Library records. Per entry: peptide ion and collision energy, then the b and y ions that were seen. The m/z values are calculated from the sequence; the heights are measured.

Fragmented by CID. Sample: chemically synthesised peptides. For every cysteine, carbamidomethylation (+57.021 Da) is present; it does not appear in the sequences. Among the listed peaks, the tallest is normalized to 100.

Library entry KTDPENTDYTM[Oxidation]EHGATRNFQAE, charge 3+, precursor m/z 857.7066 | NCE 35
286.140 1 b5^2+
345.177 13 b3
347.156 1 y3
433.212 1 y7^2+
442.230 1 b4
451.199 1 b8^2+
494.225 1 y4
497.241 1 y9^2+
565.771 5 y10^2+
571.272 2 b5
583.254 1 b10^2+
608.267 1 y5
630.292 1 y11^2+
656.772 1 b11^2+
685.315 2 b6
703.810 1 y12^2+
721.293 2 b12^2+
754.333 3 y13^2+
786.363 3 b7
789.822 6 b13^2+
818.333 3 b14^2+
865.416 4 y7
893.378 2 y15^2+
901.390 9 b8
904.376 2 b16^2+
936.453 5 y8
943.902 3 y16^2+
982.426 2 b17^2+
993.475 18 y9
1000.924 8 y17^2+
1039.448 2 b18^2+
1064.453 1 b9
1065.445 3 y18^2+
1112.982 7 b19^2+
1113.971 100 y19^2+
1130.534 6 y10
1165.501 1 b10
1171.485 12 y20^2+
1177.011 4 b20^2+
1212.530 1 b21^2+
1222.009 22 y21^2+
1259.576 2 y11
1312.536 1 b11
1406.612 1 y12
1441.579 3 b12
1507.659 1 y13
1578.638 1 b13
1635.659 1 b14
1670.723 1 y14
1785.750 1 y15

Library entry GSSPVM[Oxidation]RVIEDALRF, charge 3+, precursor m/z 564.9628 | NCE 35
166.086 7 y1
232.093 2 b3
311.171 2 y5^2+
322.187 13 y2
329.146 2 b4
366.179 6 b7^2+
375.693 2 y6^2+
415.713 23 b8^2+
428.214 1 b5
432.235 6 y7^2+
435.271 36 y3
472.255 47 b9^2+
481.769 29 y8^2+
506.309 26 y4
536.776 40 b10^2+
559.819 5 y9^2+
575.249 3 b6
594.290 23 b11^2+
621.336 47 y5
629.808 37 b12^2+
633.337 13 y10^2+
682.871 15 y11^2+
686.350 6 b13^2+
731.350 100 b7
731.398 100 y12^2+
750.378 61 y6
764.401 93 b14^2+
774.914 33 y13^2+
818.430 1 y14^2+
830.419 5 b8
863.462 10 y7
943.503 6 b9
962.531 5 y8
1072.546 1 b10
1265.667 1 y10
1371.694 1 b13

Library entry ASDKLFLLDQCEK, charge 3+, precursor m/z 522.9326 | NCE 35
159.076 2 b2
258.145 1 b5^2+
274.103 1 b3
276.155 3 y2
282.626 2 y4^2+
331.679 9 b6^2+
340.139 20 y5^2+
388.221 26 b7^2+
396.681 46 y6^2+
402.198 3 b4
436.186 20 y3
444.763 56 b8^2+
453.223 10 y7^2+
502.277 14 b9^2+
515.282 5 b5
564.245 21 y4
566.306 4 b10^2+
583.300 2 y9^2+
646.321 4 b11^2+
647.347 5 y10^2+
662.351 26 b6
679.272 100 y5
704.861 35 y11^2+
710.842 14 b12^2+
748.377 10 y12^2+
775.435 62 b7
792.356 33 y6
888.519 10 b8
905.440 3 y7
1003.546 1 b9
1131.604 1 b10

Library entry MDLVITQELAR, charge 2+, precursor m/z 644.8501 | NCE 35
246.156 10 y2
247.075 6 b2
359.198 6 y6^2+
359.240 6 y3
360.159 29 b3
415.740 1 y7^2+
459.227 32 b4
465.274 1 y8^2+
488.283 13 y4
521.816 10 y9^2+
572.311 29 b5
616.341 28 y5
673.359 8 b6
717.389 69 y6
801.417 7 b7
830.473 100 y7
929.541 22 y8
930.460 11 b8
1042.625 6 y9
1043.544 21 b9
1114.581 10 b10
1157.652 2 y10

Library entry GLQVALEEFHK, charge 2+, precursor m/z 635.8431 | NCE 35
401.708 1 y6^2+
560.283 25 y4
582.361 14 b6
607.332 3 y10^2+
689.325 48 y5
711.404 9 b7
802.409 70 y6
840.446 7 b8
873.446 100 y7
972.515 58 y8
987.515 6 b9
1100.573 6 y9
1124.573 19 b10
1213.658 1 y10

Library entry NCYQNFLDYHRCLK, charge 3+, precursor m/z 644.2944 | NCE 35
260.197 1 y2
275.081 11 b2
357.197 1 y5^2+
420.228 1 y3
438.144 8 b3
438.729 8 y6^2+
496.243 2 y7^2+
552.785 5 y8^2+
566.203 3 b4
576.329 1 y4
626.319 16 y9^2+
678.277 1 b10^2+
680.246 1 b5
683.340 16 y10^2+
713.388 1 y5
747.370 23 y11^2+
756.328 2 b11^2+
827.314 1 b6
828.901 100 y12^2+
876.451 1 y6
892.885 1 b13^2+
908.917 4 y13^2+
940.398 1 b7
991.478 1 y7
1055.425 1 b8
1104.562 1 y8
1251.630 1 y9

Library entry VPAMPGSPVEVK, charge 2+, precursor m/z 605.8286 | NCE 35
197.128 2 b2
246.181 4 y2
268.166 7 b3
358.203 1 y7^2+
375.224 1 y3
399.206 19 b4
406.729 6 y8^2+
472.250 2 y9^2+
474.292 1 y4
496.259 1 b5
507.768 1 y10^2+
553.280 1 b6
556.294 40 y11^2+
571.345 2 y5
640.312 1 b7
658.377 1 y6
715.398 3 y7
737.365 1 b8
812.451 100 y8
836.433 1 b9
943.492 8 y9
965.476 9 b10
1014.529 11 y10
1064.544 3 b11
1111.582 1 y11

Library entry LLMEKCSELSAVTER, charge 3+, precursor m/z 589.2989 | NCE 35
175.119 1 y1
203.108 1 y3^2+
227.175 11 b2
252.642 1 y4^2+
288.161 1 y5^2+
304.162 7 y2
308.180 1 b5^2+
331.677 5 y6^2+
358.216 2 b3
388.196 8 b6^2+
388.219 8 y7^2+
405.209 40 y3
431.712 1 b7^2+
452.740 1 y8^2+
487.258 12 b4
496.233 19 b8^2+
496.256 19 y9^2+
504.278 77 y4
552.775 27 b9^2+
575.315 42 y5
576.272 14 y10^2+
596.291 4 b10^2+
615.353 3 b5
631.810 34 b11^2+
640.319 4 y11^2+
662.347 56 y6
681.344 28 b12^2+
704.840 13 y12^2+
731.868 13 b13^2+
770.361 100 y13^2+
775.384 15 b6
775.431 15 y7
796.389 2 b14^2+
826.903 6 y14^2+
862.416 2 b7
904.473 1 y8
991.459 17 b8
991.505 17 y9
1104.543 5 b9
1151.536 1 y10
1191.575 1 b10
1262.612 1 b11
1279.631 1 y11

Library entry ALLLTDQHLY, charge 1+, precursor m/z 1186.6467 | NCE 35
411.297 1 b4
432.224 5 y3
512.344 1 b5
560.283 4 y4
627.371 1 b6
675.310 4 y5
755.430 4 b7
776.357 7 y6
889.441 6 y7
892.489 61 b8
1002.525 6 y8
1005.573 100 b9
1115.609 1 y9

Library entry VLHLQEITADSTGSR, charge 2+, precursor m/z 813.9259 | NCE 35
262.151 1 y2
347.162 1 y7^2+
350.219 17 b3
397.686 2 y8^2+
417.248 2 b7^2+
420.220 3 y4
454.228 2 y9^2+
463.303 17 b4
467.771 3 b8^2+
503.290 3 b9^2+
507.252 32 y5
591.361 20 b5
604.320 5 b11^2+
622.279 14 y6
639.320 6 y12^2+
654.843 7 b12^2+
693.316 30 y7
707.850 100 y13^2+
720.404 23 b6
764.392 33 y14^2+
794.364 45 y8
833.488 25 b7
907.448 35 y9
934.536 16 b8
1005.573 12 b9
1036.491 41 y10
1120.600 22 b10
1164.549 49 y11
1207.632 2 b11
1277.633 35 y12
1308.679 1 b12
1365.701 3 b13
1452.733 4 b14

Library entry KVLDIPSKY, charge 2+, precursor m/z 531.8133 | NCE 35
182.081 16 y1
228.171 10 b2
285.186 1 b5^2+
304.176 1 y5^2+
310.176 13 y2
333.713 1 b6^2+
341.255 15 b3
361.690 1 y6^2+
377.229 1 b7^2+
397.208 6 y3
418.232 1 y7^2+
441.276 6 b8^2+
456.282 76 b4
467.766 1 y8^2+
494.261 99 y4
569.366 99 b5
607.345 100 y5
666.419 10 b6
722.372 27 y6
753.451 50 b7
835.456 77 y7
881.545 31 b8
934.524 56 y8

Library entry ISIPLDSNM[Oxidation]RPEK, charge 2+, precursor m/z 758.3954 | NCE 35
276.155 1 y2
314.207 1 b3
373.208 3 y3
395.697 1 y6^2+
411.260 1 b4
439.213 2 y7^2+
496.727 3 y8^2+
524.344 1 b5
529.309 4 y4
553.269 2 y9^2+
572.295 1 b10^2+
601.795 100 y10^2+
639.371 3 b6
658.337 17 y11^2+
676.345 1 y5
685.343 1 b12^2+
701.853 6 y12^2+
726.403 64 b7
790.388 2 y6
840.446 1 b8
877.420 17 y7
987.482 1 b9
992.447 8 y8
1105.531 3 y9
1143.583 3 b10
1202.583 21 y10
1240.635 1 b11
1315.667 1 y11
1369.678 1 b12
1402.699 1 y12

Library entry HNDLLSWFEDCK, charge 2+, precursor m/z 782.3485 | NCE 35
252.109 12 b2
307.143 43 y2
367.136 14 b3
422.170 12 y3
480.220 20 b4
507.246 1 b8^2+
542.742 1 y8^2+
551.213 15 y4
593.304 39 b5
599.284 1 y9^2+
629.280 1 b10^2+
656.798 1 y10^2+
680.336 18 b6
698.281 41 y5
709.296 3 b11^2+
713.819 4 y11^2+
866.416 23 b7
884.361 35 y6
971.393 100 y7
1013.484 20 b8
1084.477 50 y8
1142.526 22 b9
1197.561 34 y9
1257.553 87 b10
1312.588 62 y10
1417.584 10 b11
1426.631 47 y11

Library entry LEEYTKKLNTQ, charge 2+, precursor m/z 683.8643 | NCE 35
243.134 28 b2
248.124 11 y2
302.177 1 y5^2+
362.167 4 y3
366.224 1 y6^2+
372.177 23 b3
382.695 1 b6^2+
416.748 4 y7^2+
475.251 4 y4
498.280 23 y8^2+
503.284 2 b8^2+
535.240 6 b4
560.306 3 b9^2+
562.801 100 y9^2+
603.346 38 y5
610.830 12 b10^2+
627.322 33 y10^2+
636.288 8 b5
731.441 32 y6
764.383 5 b6
832.489 52 y7
892.477 12 b7
995.552 30 y8
1005.562 19 b8
1119.604 17 b9
1124.595 20 y9
1220.652 9 b10
1253.637 1 y10